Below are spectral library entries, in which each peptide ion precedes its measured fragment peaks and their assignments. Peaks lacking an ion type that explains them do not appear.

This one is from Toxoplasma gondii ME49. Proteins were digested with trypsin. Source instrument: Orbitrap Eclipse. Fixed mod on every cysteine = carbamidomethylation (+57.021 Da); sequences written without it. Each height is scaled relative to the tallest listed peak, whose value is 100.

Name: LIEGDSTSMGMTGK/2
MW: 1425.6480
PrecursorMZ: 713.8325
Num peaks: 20
102.055 5 immonium E
129.101 9 y1-H2O
147.113 7 y1
199.180 100 a2
204.134 9 y2
215.138 6 int(IE-CO)
227.176 31 b2
243.134 5 int(IE)
305.183 20 y3
436.222 8 y4
493.245 29 y5
624.285 17 y6
711.318 20 y7
812.360 19 y8
899.399 26 y9
1014.427 9 y10
1071.447 49 y11
1182.484 16 y12-H2O
1200.490 79 y12
1313.576 5 y13
Posterior probability: 0.99

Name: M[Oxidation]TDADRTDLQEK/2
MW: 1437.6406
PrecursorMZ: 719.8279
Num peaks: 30
129.102 7 y1-H2O
130.086 6 y1-NH3
147.113 9 y1
249.091 5 b2
258.145 10 y2-H2O
276.156 10 y2
386.206 3 y3-H2O
387.188 5 y3-NH3
517.300 12 y4
538.274 11 y9^2
582.256 3 b10^2
646.308 3 y11^2
687.831 100 precursor-CH4SO^2
710.827 10 precursor-H2O^2
711.311 3 precursor-NH3^2
733.372 3 y6
858.362 11 b8-CH4SO
889.472 5 y7
922.359 17 b8
971.441 6 b9-CH4SO
1004.500 3 y8
1035.448 11 b9
1075.536 3 y9
1099.506 11 b10-CH4SO
1135.508 4 a10
1163.503 12 b10
1190.565 7 y10
1228.551 9 b11-CH4SO
1291.610 3 y11
1292.544 11 b11
Posterior probability: 0.99

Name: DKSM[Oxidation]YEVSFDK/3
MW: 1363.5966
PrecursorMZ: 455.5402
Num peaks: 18
102.055 19 immonium E
120.081 51 immonium F
129.102 38 y1-H2O
130.086 12 y1-NH3
136.075 100 immonium Y
147.113 26 y1
226.119 15 b2-H2O
244.130 11 b2
262.140 36 y2
409.209 25 y3
478.199 19 b4
496.243 61 y4
595.311 40 y5
613.265 7 a5
641.262 12 b5
706.335 18 y6-H2O
724.358 8 y6
770.308 7 b6
Posterior probability: 0.99

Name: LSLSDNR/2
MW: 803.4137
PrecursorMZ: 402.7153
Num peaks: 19
86.096 100 immonium L/I
87.055 2 immonium N
112.086 3 immonium R-NH3
158.092 3 y1-NH3
173.128 29 a2
175.118 16 y1
183.113 5 b2-H2O
201.123 12 b2
272.135 8 y2-NH3
289.162 47 y2
296.196 2 b3-H2O
387.159 2 y3-NH3
474.196 5 y4-NH3
491.220 31 y4
586.293 3 y5-H2O
604.305 37 y5
673.324 6 y6-H2O
674.311 2 y6-NH3
691.337 53 y6
Posterior probability: 0.99

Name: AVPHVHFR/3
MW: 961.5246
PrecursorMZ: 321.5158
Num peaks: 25
110.071 100 immonium H
112.087 5 immonium R-NH3
120.081 31 immonium F
143.118 98 a2
158.092 11 y1-NH3
171.113 10 b2
175.119 51 y1
197.129 3 int(VP)
207.124 16 int(PH-CO)
209.140 39 int(HV-CO)
230.127 5 y3^2
235.119 61 int(PH)
237.135 32 int(HV)
257.140 7 int(HF-CO)
285.135 13 int(HF)
305.161 9 y2-NH3
334.188 3 int(VPH)
348.191 36 y5^2
384.202 5 int(VHF)
442.220 14 y3-NH3
459.246 62 y3
541.290 6 y4-NH3
558.315 79 y4
678.341 4 y5-NH3
695.373 25 y5
Posterior probability: 0.99